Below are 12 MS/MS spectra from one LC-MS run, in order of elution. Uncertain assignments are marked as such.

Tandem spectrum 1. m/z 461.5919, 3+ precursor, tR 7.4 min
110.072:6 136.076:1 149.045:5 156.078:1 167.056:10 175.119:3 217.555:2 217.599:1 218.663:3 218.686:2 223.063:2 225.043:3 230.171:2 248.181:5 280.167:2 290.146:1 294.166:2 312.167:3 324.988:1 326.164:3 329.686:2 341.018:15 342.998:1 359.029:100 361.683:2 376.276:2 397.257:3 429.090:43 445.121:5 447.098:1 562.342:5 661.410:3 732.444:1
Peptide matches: {"(+229.16)-HM(+15.99)HAVGEK(+229.16)": "90%"}
PTMs: a TMT 6/10/11-plex tag on the N-terminus, oxidation on M2 and a TMT 6/10/11-plex tag on K8 | Chemical formula: C54[13C]8H101N15[15N]2O16S | Monoisotopic mass: 1381.7542 Da | Residues whose order the peaks leave open: H1-H3, G6-E7
Interpreted peaks: Imm-H (110.072) | y3 (562.342) | y4 (661.410) | b3 2+ (326.164) | whole tag (230.171) | y1 (376.276) | b4 2+ (361.683) | y5 (732.444)

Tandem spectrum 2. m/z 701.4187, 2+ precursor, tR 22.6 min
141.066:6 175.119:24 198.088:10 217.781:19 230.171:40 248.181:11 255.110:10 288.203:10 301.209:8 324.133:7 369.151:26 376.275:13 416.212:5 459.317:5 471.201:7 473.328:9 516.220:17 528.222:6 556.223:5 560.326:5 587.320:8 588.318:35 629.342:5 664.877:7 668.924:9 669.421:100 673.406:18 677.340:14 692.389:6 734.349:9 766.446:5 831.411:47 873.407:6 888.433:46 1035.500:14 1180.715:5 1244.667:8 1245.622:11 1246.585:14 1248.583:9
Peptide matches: {"(+229.16)-AHSIQIM(+15.99)K(+229.16)": "70%", "(+229.16)-ASSVVVSGTPIR": "10%"}
Interpreted peaks (first sequence): prec-CH4SO 2+ (669.421) | whole tag (230.171) | y1 (376.275) | b1 (301.209) | b5 (766.446)

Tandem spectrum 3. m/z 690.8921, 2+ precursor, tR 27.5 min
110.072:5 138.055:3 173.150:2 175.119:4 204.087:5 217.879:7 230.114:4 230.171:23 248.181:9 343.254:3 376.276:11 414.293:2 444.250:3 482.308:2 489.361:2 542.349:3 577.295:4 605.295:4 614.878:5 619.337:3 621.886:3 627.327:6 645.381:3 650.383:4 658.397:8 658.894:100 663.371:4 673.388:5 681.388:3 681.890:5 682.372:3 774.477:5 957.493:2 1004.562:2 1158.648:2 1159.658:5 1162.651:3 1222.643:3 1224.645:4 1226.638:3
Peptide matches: {"(+229.16)-M(+15.99)MVGNNLK(+229.16)": "80%", "(+229.16)-MM(+15.99)VGNNLK(+229.16)": "5%"}
Interpreted peaks (first sequence): prec-CH4SO 2+ (658.894) | whole tag (230.171) | y1 (376.276) | y5 (774.477) | prec-H2O 2+ (681.890) | b2-CH4SO (444.250) | prec-NH3 2+ (682.372) | y7 (1004.562) | y2 (489.361)

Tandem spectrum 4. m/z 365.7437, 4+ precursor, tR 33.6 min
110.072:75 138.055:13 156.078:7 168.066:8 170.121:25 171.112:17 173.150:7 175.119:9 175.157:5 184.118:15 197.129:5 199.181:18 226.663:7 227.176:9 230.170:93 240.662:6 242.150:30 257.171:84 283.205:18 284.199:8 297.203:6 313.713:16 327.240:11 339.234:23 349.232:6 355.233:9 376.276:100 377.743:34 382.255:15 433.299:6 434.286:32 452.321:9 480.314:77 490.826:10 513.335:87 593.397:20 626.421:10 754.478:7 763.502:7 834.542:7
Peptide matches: {"(+229.16)-HLLLGAIHK(+229.16)": "99%"}
PTMs: a TMT 6/10/11-plex tag on the N-terminus and a TMT 6/10/11-plex tag on K9 | Chemical formula: C63[13C]8H120N16[15N]2O14 | Monoisotopic mass: 1458.9440 Da | Residues whose order the peaks leave open: none
Interpreted peaks: y1 (376.276) | whole tag (230.170) | y2 (513.335) | y2 2+ (257.171) | b2 (480.314) | Imm-H (110.072) | y5 2+ (377.743) | y6 2+ (434.286) | internal LGA (242.150) | a1 (339.234) | b3 (593.397) | internal LL-CO (199.181) | internal LG (171.112) | y3 2+ (313.713) | b5 2+ (382.255) | b1 2+ (184.118) | y3 (626.421) | y7 2+ (490.826) | internal LLGA (355.233) | internal LL (227.176) | a2 (452.321) | internal LLG (284.199) | y5 (754.478) | b6 (834.542) | b5 (763.502) | b3 2+ (297.203) | y4 2+ (349.232) | b2 2+ (240.662)

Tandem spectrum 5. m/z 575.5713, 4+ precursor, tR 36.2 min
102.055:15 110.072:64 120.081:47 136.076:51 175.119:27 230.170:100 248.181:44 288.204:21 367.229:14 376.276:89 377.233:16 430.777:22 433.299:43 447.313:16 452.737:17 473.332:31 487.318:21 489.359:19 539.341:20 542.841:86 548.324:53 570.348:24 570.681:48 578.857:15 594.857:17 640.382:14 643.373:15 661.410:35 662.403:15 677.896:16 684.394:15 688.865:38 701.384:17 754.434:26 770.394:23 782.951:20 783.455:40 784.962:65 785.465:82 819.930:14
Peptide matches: {"(+229.16)-ALC(+57.02)TNDDK(+229.16)YVIDGK(+229.16)": "90%"}
PTMs: a TMT 6/10/11-plex tag on the N-terminus, carbamidomethylation on C3, a TMT 6/10/11-plex tag on K8 and a TMT 6/10/11-plex tag on K14 | Chemical formula: C92[13C]12H170N21[15N]3O31S | Monoisotopic mass: 2298.2498 Da | Residues whose order the peaks leave open: A1-K8
Interpreted peaks: whole tag (230.170) | y1 (376.276) | y3 (548.324) | Imm-Y (136.076) | y2 (433.299) | b8 2+ (688.865) | y4 (661.410) | b9 2+ (770.394) | b10 2+ (819.930)

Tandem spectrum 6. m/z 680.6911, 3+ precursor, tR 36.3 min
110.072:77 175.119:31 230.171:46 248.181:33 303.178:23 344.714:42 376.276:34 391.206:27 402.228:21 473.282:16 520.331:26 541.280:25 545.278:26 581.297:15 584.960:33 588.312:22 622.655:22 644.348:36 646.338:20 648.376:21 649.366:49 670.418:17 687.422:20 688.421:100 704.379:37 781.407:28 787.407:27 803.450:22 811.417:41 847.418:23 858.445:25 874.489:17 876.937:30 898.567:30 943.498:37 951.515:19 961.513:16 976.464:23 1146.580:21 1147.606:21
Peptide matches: {"(+229.16)-QC(+57.02)LTDELGLHVQQNR": "99%"}
PTMs: a TMT 6/10/11-plex tag on the N-terminus and carbamidomethylation on C2 | Chemical formula: C82[13C]4H143N26[15N]O28S | Monoisotopic mass: 2039.0421 Da | Residues whose order the peaks leave open: Q1-D5, Q12-N14
Interpreted peaks: Imm-H (110.072) | whole tag (230.171) | y5 (644.348) | y1 (175.119) | y6 (781.407) | y6 2+ (391.206) | y4 (545.278) | b5 (847.418) | b6 (976.464) | y10-H2O 2+ (588.312) | b8 (1146.580) | y8 (951.515)

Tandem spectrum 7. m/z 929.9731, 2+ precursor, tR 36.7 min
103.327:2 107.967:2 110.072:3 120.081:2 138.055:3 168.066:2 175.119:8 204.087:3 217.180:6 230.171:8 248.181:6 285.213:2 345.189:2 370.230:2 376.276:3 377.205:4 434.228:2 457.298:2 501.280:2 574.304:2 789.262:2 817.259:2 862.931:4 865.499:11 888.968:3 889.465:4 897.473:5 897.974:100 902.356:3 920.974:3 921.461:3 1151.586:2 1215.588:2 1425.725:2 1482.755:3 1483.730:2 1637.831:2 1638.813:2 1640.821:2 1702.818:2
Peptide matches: {"(+229.16)-M(+15.99)GPLGLDHMASSIER": "90%"}
PTMs: a TMT 6/10/11-plex tag on the N-terminus and oxidation on M1 | Chemical formula: C75[13C]4H132N21[15N]O25S2 | Monoisotopic mass: 1857.9280 Da | Residues whose order the peaks leave open: P3-L4, G5-E14
Interpreted peaks: prec-CH4SO 2+ (897.974) | b7-CH4SO (865.499) | whole tag (230.171) | y1 (175.119) | b1 (377.205) | prec-H2O 2+ (920.974) | y14 (1482.755) | prec-NH3 2+ (921.461) | Imm-H (110.072) | y11 (1215.588) | b2 (434.228) | b2-CH4SO (370.230) | y13 (1425.725)

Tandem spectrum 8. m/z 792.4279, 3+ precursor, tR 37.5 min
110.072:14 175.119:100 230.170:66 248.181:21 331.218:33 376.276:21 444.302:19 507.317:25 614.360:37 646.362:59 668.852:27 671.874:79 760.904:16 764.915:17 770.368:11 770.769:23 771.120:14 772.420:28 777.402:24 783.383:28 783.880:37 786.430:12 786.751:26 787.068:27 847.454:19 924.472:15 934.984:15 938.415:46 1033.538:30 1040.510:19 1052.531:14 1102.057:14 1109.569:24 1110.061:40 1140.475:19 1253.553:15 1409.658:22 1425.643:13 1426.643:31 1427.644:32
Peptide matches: {"(+229.16)-GNLSGK(+229.16)PDDWPQDMK(+229.16)": "90%"}
PTMs: a TMT 6/10/11-plex tag on the N-terminus, a TMT 6/10/11-plex tag on K6 and a TMT 6/10/11-plex tag on K15 | Chemical formula: C96[13C]12H170N23[15N]3O31S | Monoisotopic mass: 2374.2560 Da | Residues whose order the peaks leave open: G1-D8, P11-D13
Interpreted peaks: b9 2+ (671.874) | whole tag (230.170) | b8 2+ (614.360) | y6 (1033.538) | prec-NH3 3+ (786.751) | y2 (507.317) | y1 (376.276) | y5 (847.454) | b10 2+ (764.915) | b13 2+ (934.984) | prec-H2O 3+ (786.430)
Another precursor seems to contribute: (+229.16)-TISDMFQNQDR (2+), giving y1 (175.119) | b2 (444.302) | b4 (646.362) | b5 (777.402) | b6 (924.472) | y7 (938.415) | b7 (1052.531) | y9 (1140.475) | y10 (1253.553) | b10 (1409.658)

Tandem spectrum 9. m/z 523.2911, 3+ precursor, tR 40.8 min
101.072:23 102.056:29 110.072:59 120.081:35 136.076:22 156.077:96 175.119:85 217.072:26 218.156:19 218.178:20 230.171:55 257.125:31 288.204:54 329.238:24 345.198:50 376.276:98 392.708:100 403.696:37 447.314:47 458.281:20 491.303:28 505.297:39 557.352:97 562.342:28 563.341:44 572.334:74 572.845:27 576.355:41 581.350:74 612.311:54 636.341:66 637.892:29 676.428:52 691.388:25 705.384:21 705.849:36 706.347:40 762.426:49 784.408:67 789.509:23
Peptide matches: {"(+229.16)-AGFMLQEADK(+229.16)": "99%"}
PTMs: a TMT 6/10/11-plex tag on the N-terminus and a TMT 6/10/11-plex tag on K10 | Chemical formula: C64[13C]8H116N14[15N]2O20S | Monoisotopic mass: 1566.8482 Da | Residues whose order the peaks leave open: A1-F3, L5-Q6
Interpreted peaks: y1 (376.276) | b4 (636.341) | whole tag (230.171) | b3 (505.297) | Imm-F (120.081) | Imm-E (102.056) | y3 (562.342) | y2 (491.303) | y4 (691.388) | Imm-Q (101.072)

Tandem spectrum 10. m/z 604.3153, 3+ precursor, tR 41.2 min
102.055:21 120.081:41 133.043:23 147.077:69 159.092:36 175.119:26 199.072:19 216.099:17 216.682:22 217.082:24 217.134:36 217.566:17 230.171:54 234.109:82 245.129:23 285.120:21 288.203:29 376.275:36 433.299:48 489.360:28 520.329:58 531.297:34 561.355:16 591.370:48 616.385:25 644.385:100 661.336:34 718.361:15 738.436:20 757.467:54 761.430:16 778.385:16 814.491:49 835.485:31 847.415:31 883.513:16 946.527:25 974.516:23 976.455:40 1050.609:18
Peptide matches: {"(+229.16)-TADGSWEPFASGK(+229.16)": "90%"}
PTMs: a TMT 6/10/11-plex tag on the N-terminus and a TMT 6/10/11-plex tag on K13 | Chemical formula: C76[13C]8H125N17[15N]2O25 | Monoisotopic mass: 1809.9303 Da | Residues whose order the peaks leave open: T1-S5
Interpreted peaks: y3 (520.329) | whole tag (230.171) | y4 (591.370) | y2 (433.299) | Imm-F (120.081) | b7 (976.455) | y1 (376.275) | Imm-W (159.092) | b5 (661.336) | b6 (847.415) | y6 (835.485) | y7-H2O (946.527) | Imm-E (102.055) | y5 (738.436) | internal ASG (216.099)

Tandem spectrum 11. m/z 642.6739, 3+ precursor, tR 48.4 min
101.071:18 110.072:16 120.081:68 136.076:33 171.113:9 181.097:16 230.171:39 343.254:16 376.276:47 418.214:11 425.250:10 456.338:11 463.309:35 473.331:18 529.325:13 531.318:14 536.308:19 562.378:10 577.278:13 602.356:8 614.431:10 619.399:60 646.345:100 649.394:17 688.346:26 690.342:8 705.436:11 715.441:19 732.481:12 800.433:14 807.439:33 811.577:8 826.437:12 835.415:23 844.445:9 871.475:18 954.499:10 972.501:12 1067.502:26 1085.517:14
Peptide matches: {"(+229.16)-MGLDPTQFPVGEHGIV": "90%"}
PTMs: a TMT 6/10/11-plex tag on the N-terminus | Chemical formula: C84[13C]4H137N20[15N]O25S | Monoisotopic mass: 1924.9920 Da | Residues whose order the peaks leave open: M1-L3, P5-T6, P9-E12, H13-V16
Interpreted peaks: b4 (646.345) | Imm-F (120.081) | whole tag (230.171) | y8 (807.439) | Imm-Q (101.071) | Imm-H (110.072) | b3 (531.318) | internal PVGEHG (577.278) | b6-H2O (826.437) | b7 (972.501) | y4 (425.250) | y9 (954.499) | b6 (844.445)

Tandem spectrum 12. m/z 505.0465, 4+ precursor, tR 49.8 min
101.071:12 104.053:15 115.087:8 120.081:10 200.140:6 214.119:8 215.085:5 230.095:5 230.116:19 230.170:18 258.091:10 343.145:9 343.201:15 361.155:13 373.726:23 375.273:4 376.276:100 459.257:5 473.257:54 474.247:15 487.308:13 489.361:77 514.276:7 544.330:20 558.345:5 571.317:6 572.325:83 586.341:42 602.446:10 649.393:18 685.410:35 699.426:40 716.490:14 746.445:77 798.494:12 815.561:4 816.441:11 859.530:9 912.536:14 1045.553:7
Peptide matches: {"(+229.16)-ENVIMTQILPC(+57.02)IK(+229.16)": "99%"}
PTMs: a TMT 6/10/11-plex tag on the N-terminus, carbamidomethylation on C11 and a TMT 6/10/11-plex tag on K13 | Chemical formula: C84[13C]8H159N19[15N]2O24S2 | Monoisotopic mass: 2016.1517 Da | Residues whose order the peaks leave open: E1-N2, M5-Q7
Interpreted peaks: y1 (376.276) | b3 (572.325) | y2 (489.361) | y4 (746.445) | b2 (473.257) | b4 (685.410) | y4 2+ (373.726) | a3 (544.330) | y3 (649.393) | whole tag (230.170) | Imm-M (104.053) | internal TQI (343.201) | internal MTQ (361.155) | Imm-Q (101.071) | internal PC(+57.02) (258.091) | internal MTQ-H2O (343.145) | y5 (859.530) | internal NV (214.119) | b7 (1045.553) | internal PC(+57.02)-CO (230.095)
Another precursor seems to contribute: (+229.16)-DQLIVNLLK(+229.16) (3+), giving b3 (586.341) | y3 (602.446) | b4 (699.426) | y4 (716.490) | b5 (798.494) | y5 (815.561) | b6 (912.536)

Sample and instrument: In terms of species, the sample is from Rattus norvegicus. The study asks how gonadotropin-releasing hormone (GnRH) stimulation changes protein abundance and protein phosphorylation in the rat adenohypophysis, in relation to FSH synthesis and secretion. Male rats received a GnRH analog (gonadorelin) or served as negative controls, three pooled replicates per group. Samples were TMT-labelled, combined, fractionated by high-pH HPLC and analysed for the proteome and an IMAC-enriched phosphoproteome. Recorded for this sample: material: adenohypophysis; multiplexed conditions: negative control and GnRH (gonadorelin) treated. Peptides were produced with trypsin as the protease. Measured on Q Exactive HF (HCD).